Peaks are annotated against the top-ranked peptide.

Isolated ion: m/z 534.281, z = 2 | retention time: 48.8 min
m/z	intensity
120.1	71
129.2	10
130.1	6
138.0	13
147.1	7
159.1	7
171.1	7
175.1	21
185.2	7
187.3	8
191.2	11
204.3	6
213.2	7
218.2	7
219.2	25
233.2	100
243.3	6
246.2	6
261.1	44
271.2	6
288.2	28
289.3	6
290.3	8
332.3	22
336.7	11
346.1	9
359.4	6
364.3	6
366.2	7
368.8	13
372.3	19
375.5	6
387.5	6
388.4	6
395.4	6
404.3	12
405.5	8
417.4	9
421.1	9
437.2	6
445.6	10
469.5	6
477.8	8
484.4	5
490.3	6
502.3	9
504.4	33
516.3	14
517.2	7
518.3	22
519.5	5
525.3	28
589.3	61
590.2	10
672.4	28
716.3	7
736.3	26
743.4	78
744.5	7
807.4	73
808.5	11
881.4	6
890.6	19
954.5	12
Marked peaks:
- 233.2: a2
- 807.4: y7
- 120.1: immonium F
- 589.3: y5
- 261.1: b2
- 525.3: p-H2O²⁺
- 288.2: y2
- 736.3: y6
- 332.3: b3
- 518.3: y4
- 175.1: y1
- 368.8: y6²⁺
- 404.3: y7²⁺
- 954.5: y8
- 808.5: y7+i
- 590.2: y5+i
- 417.4: y3
- 477.8: y8²⁺
- 271.2: y2-NH3
- 519.5: y4+i
Possible sequences:
#1 LFAM[Oxidation]ATELR - 0.99
Modified residues: oxidation on M4
Calculated monoisotopic mass: 1066.5481 Da
Backbone bonds with an ion: 8 of 8
Order not fixed by the main ion series: none

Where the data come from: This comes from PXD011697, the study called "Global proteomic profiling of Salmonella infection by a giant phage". Sample: Salmonella phage SPN3US. Sample conditions: material: cells; medium: M9CA medium with glucose. Proteolysis: trypsin. Note that the instrument was Orbitrap Fusion Lumos. Fragment tolerance: 0.5 m/z.